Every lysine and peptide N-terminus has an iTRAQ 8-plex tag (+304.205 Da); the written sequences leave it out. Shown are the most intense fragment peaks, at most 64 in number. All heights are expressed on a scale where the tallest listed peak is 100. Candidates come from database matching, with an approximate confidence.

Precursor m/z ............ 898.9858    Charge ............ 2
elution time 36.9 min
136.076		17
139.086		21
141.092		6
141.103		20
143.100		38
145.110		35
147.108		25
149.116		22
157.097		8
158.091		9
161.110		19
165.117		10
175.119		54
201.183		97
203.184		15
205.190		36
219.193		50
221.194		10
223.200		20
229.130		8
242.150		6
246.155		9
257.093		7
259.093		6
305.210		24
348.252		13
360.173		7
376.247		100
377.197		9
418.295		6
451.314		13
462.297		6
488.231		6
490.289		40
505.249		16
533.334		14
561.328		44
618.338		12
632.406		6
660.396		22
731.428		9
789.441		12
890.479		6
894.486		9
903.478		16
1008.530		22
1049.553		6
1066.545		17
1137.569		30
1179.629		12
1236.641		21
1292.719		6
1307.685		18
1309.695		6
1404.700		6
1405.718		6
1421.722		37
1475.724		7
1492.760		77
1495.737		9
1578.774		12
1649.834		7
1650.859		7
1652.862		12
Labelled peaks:
mz,ion
136.076,imm Y
158.091,y1-NH3
175.119,y1
229.130,y2-NH3
242.150,int(IQ)
246.155,y2
305.210,intact tag
348.252,a1
360.173,y3-NH3
376.247,b1
377.197,y3
462.297,a2
488.231,y4-NH3
490.289,b2
505.249,y4
533.334,a3
561.328,b3
618.338,y5
632.406,a4
660.396,b4
731.428,y6
789.441,b5
890.479,prec-NH3++
894.486,y7
903.478,b6
1008.530,y8
1066.545,b7
1137.569,y9
1179.629,b8
1236.641,y10
1292.719,b9
1307.685,y11
1404.700,y12-NH3
1421.722,y12
Peptide: ANAVENYLIQMAR (99%)
Formula: C71[13C]7H129N22[15N]O23S; Theoretical neutral mass: 1795.9558 Da; Share of listed intensity explained: 51%; Bond coverage: 12 of 12; Measured neutral mass: 1795.957 Da

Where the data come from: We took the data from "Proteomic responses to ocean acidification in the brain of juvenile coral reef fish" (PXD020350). The sample was taken from Acanthochromis polyacanthus. The study examines how elevated CO2 (short-term, long-term developmental and inter-generational exposure) affects the brain proteome of 5-week-old juvenile spiny damselfish whose parents were either behaviourally sensitive or tolerant to elevated CO2. Pools of three brains per treatment and parental phenotype were labelled with iTRAQ 8-plex, giving two experiments (two family lines) each mixing four CO2 treatments for two parental phenotypes. Recorded for this sample: material: whole brain; time: juvenile, 5 weeks old; extract: protein, tryptic peptides, SCX fractionated; mixed channels: control and elevated CO2 (short-term, long-term, inter-generational) for sensitive and tolerant parental phenotypes. Protein digestion was performed with trypsin. Spectra from Q Exactive HF.